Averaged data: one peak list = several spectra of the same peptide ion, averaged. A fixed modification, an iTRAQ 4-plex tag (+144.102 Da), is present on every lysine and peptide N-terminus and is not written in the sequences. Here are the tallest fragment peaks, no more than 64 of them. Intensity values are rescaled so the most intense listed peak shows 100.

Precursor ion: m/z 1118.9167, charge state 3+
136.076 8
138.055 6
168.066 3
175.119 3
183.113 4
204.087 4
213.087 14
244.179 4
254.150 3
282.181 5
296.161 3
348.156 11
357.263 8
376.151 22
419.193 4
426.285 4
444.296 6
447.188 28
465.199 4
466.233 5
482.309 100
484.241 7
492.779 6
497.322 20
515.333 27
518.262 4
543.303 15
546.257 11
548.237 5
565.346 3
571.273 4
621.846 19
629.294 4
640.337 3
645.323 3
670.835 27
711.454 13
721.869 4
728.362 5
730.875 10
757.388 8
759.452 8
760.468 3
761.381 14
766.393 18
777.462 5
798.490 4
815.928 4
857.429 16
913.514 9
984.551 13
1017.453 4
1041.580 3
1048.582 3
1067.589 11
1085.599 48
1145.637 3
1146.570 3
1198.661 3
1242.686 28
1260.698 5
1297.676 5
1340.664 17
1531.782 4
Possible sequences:
- VISAPVSDATPDYAVVTALPPTSTPPT[Phospho]PPLR - 0.80
- VISAPVSDATPDYAVVTALPPTST[Phospho]PPTPPLR - 0.10
Source protein: Protein enabled homolog (Enah, Q03173) | Location: 289-319 | Organism: Mus musculus
Fragment annotation (top candidate): y4 (482.309), b10 (1085.599), y12-H3PO4 (1242.686), int(PDYA) (447.188), b4 (515.333), y12^2+ (670.835), int(PDY) (376.151), b4-H2O (497.322), y12-H3PO4^2+ (621.846), y12 (1340.664), y7 (857.429), int(PD) (213.087), b9 (984.551), b6 (711.454), b10-H2O (1067.589), int(PDYAV) (546.257), b8 (913.514), y7-H3PO4 (759.452), b2 (357.263), Imm-Y (136.076), int(PPTST) (484.241), b3 (444.296), int(ALP) (282.181), b12 (1297.676), b3-H2O (426.285), b1 (244.179), b7 (798.490), b14 (1531.782), int(PVSDAT) (571.273), int(PDYAVV) (645.323), y5-H3PO4 (565.346), y1 (175.119), int(PPT) (296.161), y7-H3PO4 13C (760.468), y11-H3PO4 (1145.637), y10-H3PO4 (1048.582)

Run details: The sample was sourced from Mus musculus. Peptides were fragmented with HCD.